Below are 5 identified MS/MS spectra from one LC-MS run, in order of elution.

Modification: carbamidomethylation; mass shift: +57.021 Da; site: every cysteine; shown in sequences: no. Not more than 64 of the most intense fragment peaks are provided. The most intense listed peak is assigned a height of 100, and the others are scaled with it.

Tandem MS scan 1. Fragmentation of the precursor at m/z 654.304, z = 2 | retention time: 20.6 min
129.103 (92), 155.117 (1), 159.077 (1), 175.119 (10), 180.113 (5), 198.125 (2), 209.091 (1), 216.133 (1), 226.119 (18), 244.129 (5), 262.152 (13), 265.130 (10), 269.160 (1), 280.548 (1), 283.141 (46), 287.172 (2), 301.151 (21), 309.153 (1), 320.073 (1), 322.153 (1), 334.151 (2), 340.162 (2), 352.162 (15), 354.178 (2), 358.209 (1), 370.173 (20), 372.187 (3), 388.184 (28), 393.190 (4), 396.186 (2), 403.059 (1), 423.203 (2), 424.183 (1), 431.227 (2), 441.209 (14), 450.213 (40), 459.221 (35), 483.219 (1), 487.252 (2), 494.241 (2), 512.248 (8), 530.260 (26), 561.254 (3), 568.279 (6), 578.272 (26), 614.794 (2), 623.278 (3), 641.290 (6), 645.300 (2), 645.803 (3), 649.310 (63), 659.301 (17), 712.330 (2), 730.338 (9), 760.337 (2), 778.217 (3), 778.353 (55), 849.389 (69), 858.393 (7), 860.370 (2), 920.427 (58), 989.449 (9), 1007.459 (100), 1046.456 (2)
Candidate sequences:
1. GDKSAAEAQGMSR (99%)
Modifications: none
Explained intensity: 80%
Order taken from the database: G1-D2
Interpreted peaks: 159.077 SA internal; 175.119 y(1); 198.125 KS-H2O internal; 216.133 KS internal; 244.129 DK internal; 262.152 y(2); 269.160 KSA-H2O internal; 283.141 b(3)-H2O; 287.172 KSA internal; 301.151 b(3); 358.209 KSAA internal; 370.173 b(4)-H2O; 388.184 b(4); 393.190 y(3); 431.227 a(5); 441.209 b(5)-H2O; 450.213 y(4); 459.221 b(5); 512.248 b(6)-H2O; 530.260 b(6); 568.279 y(11)++; 578.272 y(5); 641.290 b(7)-H2O; 645.300 p-H2O++; 645.803 p-H2O++ 13C; 649.310 y(6); 659.301 b(7); 712.330 b(8)-H2O; 730.338 b(8); 760.337 y(7)-H2O; 778.353 y(7); 849.389 y(8); 858.393 b(9); 920.427 y(9); 989.449 y(10)-H2O; 1007.459 y(10); 1046.456 b(11)

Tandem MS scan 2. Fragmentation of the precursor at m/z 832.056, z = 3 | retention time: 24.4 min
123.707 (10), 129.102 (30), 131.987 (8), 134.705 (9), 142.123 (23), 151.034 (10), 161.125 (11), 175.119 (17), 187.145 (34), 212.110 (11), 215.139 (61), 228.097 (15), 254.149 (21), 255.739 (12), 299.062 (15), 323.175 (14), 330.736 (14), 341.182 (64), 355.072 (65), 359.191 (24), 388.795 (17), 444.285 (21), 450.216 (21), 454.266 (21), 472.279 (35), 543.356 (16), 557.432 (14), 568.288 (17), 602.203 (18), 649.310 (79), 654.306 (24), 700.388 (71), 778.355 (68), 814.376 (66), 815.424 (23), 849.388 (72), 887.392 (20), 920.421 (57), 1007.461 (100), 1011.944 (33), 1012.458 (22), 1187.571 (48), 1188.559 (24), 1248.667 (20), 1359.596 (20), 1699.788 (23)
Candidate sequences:
1. LTGSLGGGEDKGDGDKSAAEAQGMSR (90%)
Modifications: none
Explained intensity: 65%
Order taken from the database: L1-T2, G3-S4, G6-D13, G14-D15, A21-Q22, G23-S25
Interpreted peaks: 175.119 y(1); 187.145 a(2); 215.139 b(2); 254.149 b(3)-H2O; 341.182 b(4)-H2O; 359.191 b(4); 444.285 a(5); 450.216 y(4); 454.266 b(5)-H2O; 472.279 b(5); 568.288 y(11)++; 649.310 y(6); 654.306 y(13)++; 778.355 y(7); 814.376 b(18)-H2O++; 849.388 y(8); 920.421 y(9); 1007.461 y(10); 1011.944 y(21)++; 1187.571 b(13); 1359.596 b(15); 1699.788 b(19)-NH3

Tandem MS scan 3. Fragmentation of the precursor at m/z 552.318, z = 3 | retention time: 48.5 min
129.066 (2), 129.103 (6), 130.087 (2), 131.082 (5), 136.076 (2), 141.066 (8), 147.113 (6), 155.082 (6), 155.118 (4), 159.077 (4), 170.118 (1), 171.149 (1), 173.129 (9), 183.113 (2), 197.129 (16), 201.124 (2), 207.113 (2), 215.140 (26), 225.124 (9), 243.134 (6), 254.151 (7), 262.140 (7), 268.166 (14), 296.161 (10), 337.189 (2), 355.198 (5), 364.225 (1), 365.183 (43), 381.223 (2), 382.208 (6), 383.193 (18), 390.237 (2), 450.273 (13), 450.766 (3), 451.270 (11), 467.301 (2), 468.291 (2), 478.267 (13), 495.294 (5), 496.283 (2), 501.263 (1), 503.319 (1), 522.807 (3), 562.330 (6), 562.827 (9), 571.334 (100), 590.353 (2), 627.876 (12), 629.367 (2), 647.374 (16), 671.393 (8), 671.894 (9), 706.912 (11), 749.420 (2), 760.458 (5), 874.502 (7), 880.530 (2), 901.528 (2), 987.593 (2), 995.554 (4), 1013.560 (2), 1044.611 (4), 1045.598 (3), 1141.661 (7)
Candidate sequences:
1. Q(+0.98)LASLPGLNLGSLKDK (98%)
Modifications: deamidation on Q1
Explained intensity: 72%
Order taken from the database: Q1-L2
Interpreted peaks: 129.103 y(1)-H2O; 130.087 y(1)-NH3; 131.082 AS-CO internal; 141.066 AS-H2O internal; 147.113 y(1); 155.082 PG internal; 159.077 AS internal; 173.129 SL-CO internal; 183.113 SL-H2O internal; 201.124 SL internal; 215.140 a(2); 225.124 b(2)-H2O; 243.134 b(2); 262.140 y(2); 268.166 LPG internal; 296.161 b(3)-H2O; 355.198 SLPG internal; 382.208 PGLN internal; 383.193 b(4)-H2O; 390.237 y(3); 495.294 PGLNL internal; 496.283 b(5)-H2O; 503.319 y(4); 522.807 y(10)++; 562.330 y(11)-H2O++; 562.827 y(11)-NH3++; 571.334 y(11)++; 590.353 y(5); 627.876 y(12)++; 629.367 y(6)-H2O; 647.374 y(6); 671.393 y(13)++; 671.894 y(13)++ 13C; 706.912 y(14)++; 760.458 y(7); 874.502 y(8); 987.593 y(9); 1044.611 y(10); 1141.661 y(11)

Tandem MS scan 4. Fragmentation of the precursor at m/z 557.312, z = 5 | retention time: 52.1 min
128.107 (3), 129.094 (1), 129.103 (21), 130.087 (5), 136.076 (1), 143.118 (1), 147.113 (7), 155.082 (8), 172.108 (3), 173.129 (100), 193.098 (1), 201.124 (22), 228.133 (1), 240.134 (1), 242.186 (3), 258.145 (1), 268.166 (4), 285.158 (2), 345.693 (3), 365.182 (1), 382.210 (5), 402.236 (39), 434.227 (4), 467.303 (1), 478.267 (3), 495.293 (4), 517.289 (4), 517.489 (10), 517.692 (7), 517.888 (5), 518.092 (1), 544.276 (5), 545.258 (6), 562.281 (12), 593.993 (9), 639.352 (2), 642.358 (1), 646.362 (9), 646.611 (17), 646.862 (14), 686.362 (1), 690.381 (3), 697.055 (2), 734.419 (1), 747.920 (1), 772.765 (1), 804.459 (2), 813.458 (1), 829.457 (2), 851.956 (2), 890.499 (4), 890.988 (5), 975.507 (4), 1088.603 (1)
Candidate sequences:
1. SLPGLNLGSLKDKAQATLGDLKQSAEK (90%)
Modifications: none
Explained intensity: 76%
Order taken from the database: S1-L2, P3-N6, L7-K11, D12-T17, G19-D20, S24-E26
Interpreted peaks: 129.103 y(1)-H2O; 130.087 y(1)-NH3; 147.113 y(1); 155.082 PG internal; 173.129 a(2); 201.124 b(2); 228.133 LN internal; 242.186 LK internal; 258.145 y(2)-H2O; 268.166 LPG internal; 285.158 GLN internal; 345.693 y(6)++; 382.210 PGLN internal; 402.236 y(7)++; 434.227 y(4); 495.293 PGLNL internal; 517.289 y(25)^5; 517.489 y(25)^5 13C; 517.692 y(25)^5 13C2; 517.888 y(25)^5 13C3; 544.276 y(5)-H2O; 545.258 y(5)-NH3; 562.281 y(5); 686.362 y(13)-NH3++; 690.381 y(6); 734.419 y(21)+++; 851.956 y(16)++; 975.507 y(9); 1088.603 y(10)

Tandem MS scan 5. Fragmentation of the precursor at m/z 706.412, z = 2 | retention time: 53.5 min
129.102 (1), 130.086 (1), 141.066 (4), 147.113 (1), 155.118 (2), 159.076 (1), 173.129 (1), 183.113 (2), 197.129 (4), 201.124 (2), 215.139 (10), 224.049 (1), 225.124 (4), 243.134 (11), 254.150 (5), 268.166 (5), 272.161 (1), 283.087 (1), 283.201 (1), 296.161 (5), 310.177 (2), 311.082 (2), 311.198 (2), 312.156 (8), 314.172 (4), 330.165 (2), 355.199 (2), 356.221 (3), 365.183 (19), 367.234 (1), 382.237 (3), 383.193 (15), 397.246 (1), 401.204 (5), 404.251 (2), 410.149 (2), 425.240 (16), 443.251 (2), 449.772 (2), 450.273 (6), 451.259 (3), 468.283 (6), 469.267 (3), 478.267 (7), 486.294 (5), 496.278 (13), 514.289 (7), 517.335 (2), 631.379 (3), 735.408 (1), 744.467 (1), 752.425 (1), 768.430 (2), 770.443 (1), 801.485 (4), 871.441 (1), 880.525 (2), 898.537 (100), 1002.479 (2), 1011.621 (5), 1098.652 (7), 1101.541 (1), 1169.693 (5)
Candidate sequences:
1. Q(+0.98)LASLPGLNLGSLK (99%)
Modifications: deamidation on Q1
Explained intensity: 69%
Order taken from the database: Q1-L2, G11-L13
Interpreted peaks: 129.102 y(1)-H2O; 130.086 y(1)-NH3; 141.066 AS-H2O internal; 147.113 y(1); 159.076 AS internal; 173.129 SL-CO internal; 183.113 SL-H2O internal; 201.124 SL internal; 215.139 a(2); 225.124 b(2)-H2O; 243.134 b(2); 254.150 LAS-H2O internal; 268.166 LPG internal; 272.161 LAS internal; 296.161 b(3)-H2O; 314.172 b(3); 355.199 SLPG internal; 383.193 b(4)-H2O; 401.204 b(4); 404.251 y(4); 449.772 y(9)++; 486.294 a(5); 496.278 b(5)-H2O; 514.289 b(5); 517.335 y(5); 631.379 y(6); 744.467 y(7); 801.485 y(8); 880.525 y(9)-H2O; 898.537 y(9); 1011.621 y(10); 1098.652 y(11); 1169.693 y(12)

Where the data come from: Taxon: Homo sapiens. Which fragmentation method? HCD.